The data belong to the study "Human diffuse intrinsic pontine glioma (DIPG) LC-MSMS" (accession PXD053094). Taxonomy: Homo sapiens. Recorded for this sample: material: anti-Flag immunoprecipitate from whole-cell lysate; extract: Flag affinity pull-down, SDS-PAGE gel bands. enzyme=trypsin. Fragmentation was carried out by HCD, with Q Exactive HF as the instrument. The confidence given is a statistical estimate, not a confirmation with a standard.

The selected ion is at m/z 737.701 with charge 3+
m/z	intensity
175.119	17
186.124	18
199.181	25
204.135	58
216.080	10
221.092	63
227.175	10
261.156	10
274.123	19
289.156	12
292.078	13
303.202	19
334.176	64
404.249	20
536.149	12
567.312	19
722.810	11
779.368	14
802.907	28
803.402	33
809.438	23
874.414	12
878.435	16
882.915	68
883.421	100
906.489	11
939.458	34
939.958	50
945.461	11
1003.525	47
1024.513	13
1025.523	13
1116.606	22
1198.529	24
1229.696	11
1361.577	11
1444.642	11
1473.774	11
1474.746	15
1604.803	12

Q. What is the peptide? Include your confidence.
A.
  YGIIC(+57.02)MEDLIH(+57.02)EIYTVGK | strong, 90%

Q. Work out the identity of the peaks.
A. y2-H2O = 186.124 | int II-CO = 199.181 | y2 = 204.135 | b2 = 221.092 | int II = 227.175 | int IC(+57.02) = 274.123 | int C(+57.02)M = 292.078 | y3 = 303.202 | b3 = 334.176 | y4 = 404.249 | int C(+57.02)MED = 536.149 | y5 = 567.312 | y13++ = 802.907 | y13++ isotope = 803.402 | y7 = 809.438 | y14-NH3++ = 874.414 | y14++ = 882.915 | y14++ isotope = 883.421 | y15++ = 939.458 | y15++ isotope = 939.958 | y8 = 1003.525 | y17++ = 1024.513 | y9 = 1116.606 | y10 = 1229.696 | y12 = 1473.774 | y13 = 1604.803

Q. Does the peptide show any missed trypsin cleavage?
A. None were missed.

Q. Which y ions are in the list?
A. y2, y3, y4, y5, y7, y8, y9, y10, y12, y13, y14, y15 and y17.